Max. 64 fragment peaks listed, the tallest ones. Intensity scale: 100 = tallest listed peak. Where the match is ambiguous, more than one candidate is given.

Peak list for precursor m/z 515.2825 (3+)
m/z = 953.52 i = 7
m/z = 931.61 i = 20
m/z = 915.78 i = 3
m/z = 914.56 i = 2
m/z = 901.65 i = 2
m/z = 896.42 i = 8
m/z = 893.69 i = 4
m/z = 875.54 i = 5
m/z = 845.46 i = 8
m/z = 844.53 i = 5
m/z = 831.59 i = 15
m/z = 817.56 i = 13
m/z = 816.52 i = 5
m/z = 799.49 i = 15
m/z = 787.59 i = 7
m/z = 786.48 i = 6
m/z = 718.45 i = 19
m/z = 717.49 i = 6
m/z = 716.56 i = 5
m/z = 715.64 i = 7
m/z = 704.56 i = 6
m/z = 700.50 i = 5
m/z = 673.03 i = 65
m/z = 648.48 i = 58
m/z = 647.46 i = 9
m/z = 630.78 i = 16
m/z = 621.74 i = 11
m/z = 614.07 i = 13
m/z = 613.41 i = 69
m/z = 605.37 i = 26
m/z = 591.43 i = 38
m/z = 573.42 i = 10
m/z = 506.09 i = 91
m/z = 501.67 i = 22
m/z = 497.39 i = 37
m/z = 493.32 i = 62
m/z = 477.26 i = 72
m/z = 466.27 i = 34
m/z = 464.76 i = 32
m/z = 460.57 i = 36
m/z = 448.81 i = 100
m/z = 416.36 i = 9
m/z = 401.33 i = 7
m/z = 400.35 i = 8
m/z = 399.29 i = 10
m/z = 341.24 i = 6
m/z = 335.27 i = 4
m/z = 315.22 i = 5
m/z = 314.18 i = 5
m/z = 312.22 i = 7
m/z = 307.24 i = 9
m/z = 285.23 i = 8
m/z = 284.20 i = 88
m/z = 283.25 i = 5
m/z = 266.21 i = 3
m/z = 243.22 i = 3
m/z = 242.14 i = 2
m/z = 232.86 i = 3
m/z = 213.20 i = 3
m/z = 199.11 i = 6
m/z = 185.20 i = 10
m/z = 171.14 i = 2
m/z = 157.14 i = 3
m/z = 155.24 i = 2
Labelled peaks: y1 185.20 | y2 284.20 | y3 399.29 | y5 613.41 | y6 799.49 | y7 896.42 | y7^2+ 448.81 | y8 953.52 | y8^2+ 477.26 | y11^2+ 605.37 | y13^2+ 704.56 | b3 335.27 | b6 591.43 | b7 648.48 | b9 931.61 | b9^2+ 466.27 | b12^2+ 630.78 | y2-H2O 266.21 | b9-NH3 914.56 | y5^2+ or a3 307.24 | b11^2+ or b6-H2O 573.42
ID: K[+8.0142]VVNAAGPWVDDVR[+10.0083]
Conf.: almost certain
Mods: a heavy SILAC label on K1 and a heavy SILAC label on R14; Mass error: -1.1 ppm; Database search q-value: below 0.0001; Stretches of unproven order: N4-A6, V10-D11

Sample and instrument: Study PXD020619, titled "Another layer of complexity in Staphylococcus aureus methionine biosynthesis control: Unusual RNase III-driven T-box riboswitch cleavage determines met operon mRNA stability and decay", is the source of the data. The sample analysed here came from Staphylococcus aureus subsp. aureus str. Newman. Sample conditions: strain: Newman; material: cells; medium: chemically defined medium without methionine; treatment: methionine addition after methionine deprivation; dose: 10 mM methionine. Proteolysis: trypsin. Fragments were measured at unit resolution, so match them within 0.5 m/z.